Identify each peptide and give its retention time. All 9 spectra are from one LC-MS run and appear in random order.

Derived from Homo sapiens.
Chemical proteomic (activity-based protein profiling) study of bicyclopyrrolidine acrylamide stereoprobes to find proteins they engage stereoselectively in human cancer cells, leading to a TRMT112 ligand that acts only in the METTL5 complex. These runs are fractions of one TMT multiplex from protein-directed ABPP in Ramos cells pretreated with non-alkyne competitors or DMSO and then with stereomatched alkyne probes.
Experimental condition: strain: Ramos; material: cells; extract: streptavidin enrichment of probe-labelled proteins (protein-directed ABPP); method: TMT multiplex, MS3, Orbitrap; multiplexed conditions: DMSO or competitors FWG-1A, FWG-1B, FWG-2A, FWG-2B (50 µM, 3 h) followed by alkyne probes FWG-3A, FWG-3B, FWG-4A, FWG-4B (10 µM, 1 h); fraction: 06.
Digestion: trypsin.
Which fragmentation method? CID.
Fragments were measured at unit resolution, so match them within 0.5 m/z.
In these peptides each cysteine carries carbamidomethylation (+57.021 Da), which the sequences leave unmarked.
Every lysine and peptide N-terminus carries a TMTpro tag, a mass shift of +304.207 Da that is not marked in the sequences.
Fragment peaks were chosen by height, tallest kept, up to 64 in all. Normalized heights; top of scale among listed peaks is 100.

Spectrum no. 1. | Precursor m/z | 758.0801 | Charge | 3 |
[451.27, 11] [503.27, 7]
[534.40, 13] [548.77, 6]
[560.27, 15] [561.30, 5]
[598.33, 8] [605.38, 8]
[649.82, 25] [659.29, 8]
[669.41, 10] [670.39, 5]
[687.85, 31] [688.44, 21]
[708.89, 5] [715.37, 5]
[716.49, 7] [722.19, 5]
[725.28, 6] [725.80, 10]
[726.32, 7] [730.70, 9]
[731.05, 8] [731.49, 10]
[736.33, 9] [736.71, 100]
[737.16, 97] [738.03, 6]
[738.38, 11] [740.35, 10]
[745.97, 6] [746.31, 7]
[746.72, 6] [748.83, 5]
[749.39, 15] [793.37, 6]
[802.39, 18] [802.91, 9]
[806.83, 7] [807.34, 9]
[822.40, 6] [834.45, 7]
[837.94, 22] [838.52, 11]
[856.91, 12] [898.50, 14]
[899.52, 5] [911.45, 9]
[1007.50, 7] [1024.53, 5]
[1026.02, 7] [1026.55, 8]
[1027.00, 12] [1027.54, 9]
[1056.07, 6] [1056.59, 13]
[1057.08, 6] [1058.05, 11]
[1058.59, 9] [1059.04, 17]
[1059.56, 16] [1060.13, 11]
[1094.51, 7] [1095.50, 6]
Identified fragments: 451.27: y1, 548.77: b4 2+, 598.33: y2, 669.41: y3, 670.39: y3 13C, 687.85: b6 2+, 802.39: b8 2+, 837.94: b9 2+, 838.52: b2, 898.50: y5, 899.52: y5 13C, 911.45: b10 2+
Suggested sequence: KTEEYDTQAM(+15.99)K
Conf.: 99%
Recorded at 25.1 min

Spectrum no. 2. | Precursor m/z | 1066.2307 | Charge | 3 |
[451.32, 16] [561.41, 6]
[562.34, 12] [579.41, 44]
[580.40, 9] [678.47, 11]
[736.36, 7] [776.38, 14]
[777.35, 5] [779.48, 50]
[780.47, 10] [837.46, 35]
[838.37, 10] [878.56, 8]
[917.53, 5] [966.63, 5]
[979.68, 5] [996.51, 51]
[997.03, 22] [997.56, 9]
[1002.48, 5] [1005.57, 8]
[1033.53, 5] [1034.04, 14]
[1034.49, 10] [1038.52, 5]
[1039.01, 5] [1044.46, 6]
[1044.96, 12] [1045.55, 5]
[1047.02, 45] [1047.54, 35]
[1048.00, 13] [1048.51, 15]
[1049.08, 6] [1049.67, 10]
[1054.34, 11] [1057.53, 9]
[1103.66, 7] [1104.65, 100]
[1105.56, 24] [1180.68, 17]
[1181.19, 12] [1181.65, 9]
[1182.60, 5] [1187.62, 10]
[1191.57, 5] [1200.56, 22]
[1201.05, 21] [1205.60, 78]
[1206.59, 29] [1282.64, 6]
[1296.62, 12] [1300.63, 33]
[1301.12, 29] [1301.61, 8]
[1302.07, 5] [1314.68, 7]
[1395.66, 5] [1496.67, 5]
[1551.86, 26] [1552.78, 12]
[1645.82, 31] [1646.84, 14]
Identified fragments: 451.32: y1, 561.41: y2-H2O, 562.34: y2-NH3, 579.41: y2, 580.40: y2 13C, 678.47: y3, 736.36: b4, 776.38: y12 2+, 779.48: y4, 780.47: y4 13C, 837.46: b5, 838.37: b5 13C, 878.56: y5, 917.53: b6-NH3, 979.68: y6, 996.51: y16 2+, 1005.57: b7, 1047.02: y17 2+, 1104.65: b8, 1105.56: b8 13C, 1180.68: y20 2+, 1181.65: y8, 1182.60: y8 13C, 1187.62: b9-H2O, 1200.56: b21-H2O 2+, 1205.60: b9, 1206.59: b9 13C, 1282.64: y9, 1300.63: b23-H2O 2+, 1551.86: y12, 1552.78: y12 13C, 1645.82: b13, 1646.84: b13 13C
Suggested sequence: DSTQTPAVTPQSQPATTDSTVTVQK
Conf.: 99%
Recorded at 54.1 min

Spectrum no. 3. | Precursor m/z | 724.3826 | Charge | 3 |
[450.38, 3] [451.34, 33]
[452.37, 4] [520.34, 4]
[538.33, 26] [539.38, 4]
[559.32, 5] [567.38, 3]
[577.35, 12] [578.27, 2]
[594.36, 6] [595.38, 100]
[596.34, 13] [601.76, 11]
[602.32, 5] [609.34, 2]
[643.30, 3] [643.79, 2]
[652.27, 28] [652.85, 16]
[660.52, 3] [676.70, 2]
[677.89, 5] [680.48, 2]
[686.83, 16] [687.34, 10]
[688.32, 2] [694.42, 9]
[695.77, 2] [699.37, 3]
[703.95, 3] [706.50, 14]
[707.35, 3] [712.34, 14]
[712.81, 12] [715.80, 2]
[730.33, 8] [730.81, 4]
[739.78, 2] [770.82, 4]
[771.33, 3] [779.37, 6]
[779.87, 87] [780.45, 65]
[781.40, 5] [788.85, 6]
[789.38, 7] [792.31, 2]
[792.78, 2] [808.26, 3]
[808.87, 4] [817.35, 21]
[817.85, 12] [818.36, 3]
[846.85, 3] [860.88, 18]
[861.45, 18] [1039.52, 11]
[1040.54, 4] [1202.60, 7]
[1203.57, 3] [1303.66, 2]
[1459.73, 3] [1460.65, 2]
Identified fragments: 451.34: y1, 452.37: y1 13C, 538.33: y2, 567.38: b2, 577.35: y3-H2O, 578.27: y3-H2O 13C, 595.38: y3, 596.34: y3 13C, 601.76: b7 2+, 643.30: b8-H2O 2+, 652.27: b8 2+, 680.48: b3, 686.83: b9-H2O 2+, 694.42: y4, 730.33: b10-H2O 2+, 779.87: b11-H2O 2+, 788.85: b11 2+, 817.35: b12 2+, 860.88: b13 2+, 1039.52: b6, 1040.54: b6 13C, 1202.60: b7, 1203.57: b7 13C, 1303.66: b8, 1459.73: b10-H2O, 1460.65: b10-H2O 13C
Suggested sequence: YVLDDEYTSSVGSK
Conf.: 99%
Recorded at 71.9 min

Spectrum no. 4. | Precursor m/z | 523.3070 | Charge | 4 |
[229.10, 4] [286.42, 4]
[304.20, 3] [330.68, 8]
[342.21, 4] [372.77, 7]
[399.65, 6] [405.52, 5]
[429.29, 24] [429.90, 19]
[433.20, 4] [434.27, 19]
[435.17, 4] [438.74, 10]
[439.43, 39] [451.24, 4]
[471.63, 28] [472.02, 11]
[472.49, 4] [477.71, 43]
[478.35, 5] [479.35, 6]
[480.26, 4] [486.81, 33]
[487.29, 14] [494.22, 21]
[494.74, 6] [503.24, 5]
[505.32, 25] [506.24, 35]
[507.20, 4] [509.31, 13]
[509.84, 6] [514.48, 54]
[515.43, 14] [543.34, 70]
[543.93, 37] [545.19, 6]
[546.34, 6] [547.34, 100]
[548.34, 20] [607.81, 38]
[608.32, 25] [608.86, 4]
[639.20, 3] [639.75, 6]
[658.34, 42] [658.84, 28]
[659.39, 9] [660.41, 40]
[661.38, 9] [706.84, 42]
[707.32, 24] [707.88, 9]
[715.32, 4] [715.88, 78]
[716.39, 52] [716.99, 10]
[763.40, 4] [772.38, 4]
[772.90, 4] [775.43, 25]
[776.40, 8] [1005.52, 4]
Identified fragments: 304.20: y2 2+, 330.68: b3 2+, 372.77: y3 2+, 429.29: y4 2+, 434.27: b1, 435.17: b1 13C, 438.74: b5 2+, 439.43: y8 3+, 477.71: y9 3+, 486.81: y5 2+, 494.22: b6-H2O 2+, 503.24: b6 2+, 543.34: y6 2+, 547.34: b2, 548.34: b2 13C, 607.81: y7 2+, 658.34: y8 2+, 660.41: b3, 661.38: b3 13C, 715.88: y9 2+, 763.40: y10-H2O 2+, 772.38: y10 2+, 775.43: b4, 776.40: b4 13C, 1005.52: b6
Suggested sequence: ELLDTELDLHKR
Conf.: 99%
Recorded at 63.3 min

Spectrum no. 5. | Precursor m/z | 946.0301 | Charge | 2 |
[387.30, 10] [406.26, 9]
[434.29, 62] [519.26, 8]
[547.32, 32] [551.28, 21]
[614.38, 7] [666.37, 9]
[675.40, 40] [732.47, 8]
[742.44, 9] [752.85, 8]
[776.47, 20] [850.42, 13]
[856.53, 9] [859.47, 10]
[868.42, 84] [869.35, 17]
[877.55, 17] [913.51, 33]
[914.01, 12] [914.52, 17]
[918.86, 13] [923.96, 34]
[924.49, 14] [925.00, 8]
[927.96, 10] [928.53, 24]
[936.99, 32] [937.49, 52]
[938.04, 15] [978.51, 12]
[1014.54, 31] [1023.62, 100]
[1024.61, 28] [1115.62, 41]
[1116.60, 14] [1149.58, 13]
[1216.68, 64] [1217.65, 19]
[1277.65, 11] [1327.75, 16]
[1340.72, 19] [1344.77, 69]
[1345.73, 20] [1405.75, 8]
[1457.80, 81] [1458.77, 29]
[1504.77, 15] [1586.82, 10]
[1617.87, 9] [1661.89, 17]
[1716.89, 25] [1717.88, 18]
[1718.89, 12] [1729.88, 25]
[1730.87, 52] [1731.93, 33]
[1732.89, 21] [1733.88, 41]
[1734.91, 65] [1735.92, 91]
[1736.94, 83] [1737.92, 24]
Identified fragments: 387.30: y3, 406.26: a1, 434.29: b1, 519.26: a2, 547.32: b2, 614.38: y5, 675.40: b3, 742.44: y6, 776.47: b4, 856.53: y7, 859.47: b5-H2O, 877.55: b5, 913.51: y8, 937.49: parent-H2O 2+, 978.51: b6, 1014.54: y9, 1115.62: y10, 1116.60: y10 13C, 1149.58: b8, 1216.68: y11, 1217.65: y11 13C, 1277.65: b9, 1327.75: y12-NH3, 1344.77: y12, 1345.73: y12 13C, 1405.75: b10, 1457.80: y13, 1458.77: y13 13C, 1504.77: b11, 1617.87: b12, 1716.89: b13, 1717.88: b13 13C
Suggested sequence: EIQTTTGNQQVLVR
Conf.: 99%
Recorded at 41.2 min

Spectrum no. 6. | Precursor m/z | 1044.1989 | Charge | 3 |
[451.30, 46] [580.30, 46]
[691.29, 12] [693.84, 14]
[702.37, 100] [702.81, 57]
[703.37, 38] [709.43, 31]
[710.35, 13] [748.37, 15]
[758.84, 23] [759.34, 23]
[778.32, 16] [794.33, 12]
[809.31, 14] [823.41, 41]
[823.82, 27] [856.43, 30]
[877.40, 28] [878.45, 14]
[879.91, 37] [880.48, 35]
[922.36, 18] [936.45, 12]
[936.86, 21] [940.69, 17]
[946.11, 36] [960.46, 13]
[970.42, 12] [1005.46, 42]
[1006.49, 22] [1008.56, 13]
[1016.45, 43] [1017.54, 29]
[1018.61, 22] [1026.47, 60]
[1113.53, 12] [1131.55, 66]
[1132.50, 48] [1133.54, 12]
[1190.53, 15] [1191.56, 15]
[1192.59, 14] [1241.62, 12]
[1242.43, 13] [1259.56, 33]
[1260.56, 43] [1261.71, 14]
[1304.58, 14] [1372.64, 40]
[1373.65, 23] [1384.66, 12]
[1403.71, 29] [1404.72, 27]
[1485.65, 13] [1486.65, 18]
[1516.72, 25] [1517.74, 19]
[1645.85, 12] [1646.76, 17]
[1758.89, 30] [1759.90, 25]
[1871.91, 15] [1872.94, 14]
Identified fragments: 451.30: y1, 580.30: y2, 691.29: y3-H2O, 702.37: b10 2+, 709.43: y3, 710.35: y3 13C, 748.37: b4, 758.84: b11 2+, 823.41: b12 2+, 856.43: y4, 877.40: b5, 878.45: b5 13C, 879.91: b13 2+, 936.86: b14 2+, 1005.46: b6, 1006.49: b6 13C, 1016.45: y5, 1017.54: y5 13C, 1113.53: y6-H2O, 1131.55: y6, 1132.50: y6 13C, 1190.53: b8, 1241.62: y7-H2O, 1242.43: y18 2+ or y7-NH3, 1259.56: y7, 1304.58: b9, 1372.64: y8, 1373.65: y8 13C, 1403.71: b10, 1404.72: b10 13C, 1485.65: y9, 1516.72: b11, 1517.74: b11 13C, 1645.85: b12, 1758.89: b13, 1759.90: b13 13C, 1871.91: b14, 1872.94: b14 13C
Suggested sequence: DINTEQGQNVLEILQDCFEEK
Conf.: 99%
Recorded at 155.2 min

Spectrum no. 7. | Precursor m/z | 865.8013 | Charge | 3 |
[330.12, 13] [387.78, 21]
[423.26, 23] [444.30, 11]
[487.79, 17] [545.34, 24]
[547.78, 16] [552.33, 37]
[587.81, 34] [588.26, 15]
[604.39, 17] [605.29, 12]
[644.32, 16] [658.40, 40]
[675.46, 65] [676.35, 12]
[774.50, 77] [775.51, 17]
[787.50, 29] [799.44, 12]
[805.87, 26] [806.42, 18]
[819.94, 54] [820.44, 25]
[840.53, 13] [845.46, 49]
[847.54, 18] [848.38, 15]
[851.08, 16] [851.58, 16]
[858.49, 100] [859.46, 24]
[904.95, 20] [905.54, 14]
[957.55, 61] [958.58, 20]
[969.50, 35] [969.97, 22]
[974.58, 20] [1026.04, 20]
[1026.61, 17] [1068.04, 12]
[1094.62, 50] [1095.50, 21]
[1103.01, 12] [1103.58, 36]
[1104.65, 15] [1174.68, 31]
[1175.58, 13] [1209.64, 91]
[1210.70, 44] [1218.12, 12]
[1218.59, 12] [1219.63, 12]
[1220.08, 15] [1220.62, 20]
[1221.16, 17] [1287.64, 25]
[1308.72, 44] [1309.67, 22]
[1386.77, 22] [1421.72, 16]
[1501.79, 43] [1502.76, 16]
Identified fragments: 444.30: y4, 545.34: y5, 547.78: y10 2+, 552.33: b8 2+, 587.81: b9 2+, 604.39: b3, 658.40: y6, 675.46: b4, 676.35: b4 13C, 774.50: b5, 775.51: b5 13C, 787.50: y7, 819.94: b13 2+, 840.53: y8-H2O, 845.46: b6, 858.49: y8, 859.46: y8 13C, 904.95: b15 2+, 957.55: y9, 958.58: y9 13C, 969.50: b16 2+, 974.58: b7, 1026.04: b17 2+, 1094.62: y10, 1095.50: y10 13C, 1103.58: b8, 1104.65: b8 13C, 1174.68: b9, 1175.58: b9 13C, 1209.64: y11, 1210.70: y11 13C, 1287.64: b10, 1308.72: y12, 1309.67: y12 13C, 1386.77: b11, 1421.72: y13, 1501.79: b12, 1502.76: b12 13C
Suggested sequence: EGLAVAEEALVDHVAELTATPR
Conf.: 99%
Recorded at 145.4 min

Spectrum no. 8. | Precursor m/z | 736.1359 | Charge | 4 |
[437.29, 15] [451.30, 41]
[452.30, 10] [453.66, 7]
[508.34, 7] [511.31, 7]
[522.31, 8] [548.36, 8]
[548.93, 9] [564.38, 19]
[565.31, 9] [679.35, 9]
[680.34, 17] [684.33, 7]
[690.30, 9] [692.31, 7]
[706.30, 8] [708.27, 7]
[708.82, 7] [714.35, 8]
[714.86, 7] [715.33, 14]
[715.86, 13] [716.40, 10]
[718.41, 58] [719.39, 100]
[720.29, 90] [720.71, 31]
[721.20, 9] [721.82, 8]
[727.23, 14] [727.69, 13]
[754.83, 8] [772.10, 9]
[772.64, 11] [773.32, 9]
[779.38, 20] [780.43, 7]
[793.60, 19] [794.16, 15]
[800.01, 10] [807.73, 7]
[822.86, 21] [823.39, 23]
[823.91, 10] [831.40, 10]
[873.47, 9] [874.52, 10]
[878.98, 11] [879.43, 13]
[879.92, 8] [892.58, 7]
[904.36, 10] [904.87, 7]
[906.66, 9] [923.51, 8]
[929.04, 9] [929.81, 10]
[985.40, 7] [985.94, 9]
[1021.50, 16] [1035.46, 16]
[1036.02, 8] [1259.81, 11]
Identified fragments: 437.29: y5 2+, 451.30: y1, 511.31: b6 2+, 564.38: y2, 679.35: y3, 680.34: b3, 684.33: y14 3+, 690.30: y9 2+, 708.82: b9-H2O 2+, 719.39: y4-NH3, 754.83: y10 2+ or y16 3+, 779.38: b4, 780.43: b4 13C, 823.39: y11 2+, 873.47: y5, 874.52: b5-H2O, 879.43: y12 2+, 892.58: b5, 985.94: b13 2+, 1021.50: b6, 1035.46: b14 2+
Suggested sequence: M(+15.99)LDVLEYIHENEYVHGDIK
Conf.: 99%
Recorded at 106.9 min

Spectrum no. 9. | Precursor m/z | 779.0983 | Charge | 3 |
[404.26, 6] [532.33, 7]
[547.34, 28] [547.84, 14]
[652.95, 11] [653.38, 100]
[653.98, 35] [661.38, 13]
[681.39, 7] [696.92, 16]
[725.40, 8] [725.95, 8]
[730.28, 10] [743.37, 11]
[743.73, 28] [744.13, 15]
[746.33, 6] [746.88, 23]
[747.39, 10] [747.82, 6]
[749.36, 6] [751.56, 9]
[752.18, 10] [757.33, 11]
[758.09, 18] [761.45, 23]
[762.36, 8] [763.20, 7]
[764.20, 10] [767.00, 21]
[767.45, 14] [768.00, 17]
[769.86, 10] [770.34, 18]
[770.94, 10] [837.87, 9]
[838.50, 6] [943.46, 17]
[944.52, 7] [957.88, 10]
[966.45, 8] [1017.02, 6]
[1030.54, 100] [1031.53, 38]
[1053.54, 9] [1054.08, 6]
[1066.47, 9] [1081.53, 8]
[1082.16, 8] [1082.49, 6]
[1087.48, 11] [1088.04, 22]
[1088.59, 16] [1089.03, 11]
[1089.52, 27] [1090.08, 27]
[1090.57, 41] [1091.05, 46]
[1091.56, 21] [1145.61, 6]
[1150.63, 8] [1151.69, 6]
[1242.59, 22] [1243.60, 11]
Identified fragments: 404.26: b1, 532.33: b2, 547.34: b4 2+, 653.38: b6 2+, 661.38: b3, 696.92: b7 2+, 837.87: y13 2+, 943.46: y9, 944.52: y9 13C, 966.45: y15 2+, 1017.02: b14 2+, 1030.54: y10, 1031.53: y10 13C, 1145.61: y11, 1242.59: y12, 1243.60: y12 13C
Suggested sequence: VQEKPDSPGGSTQIQR
Conf.: 99%
Recorded at 24.6 min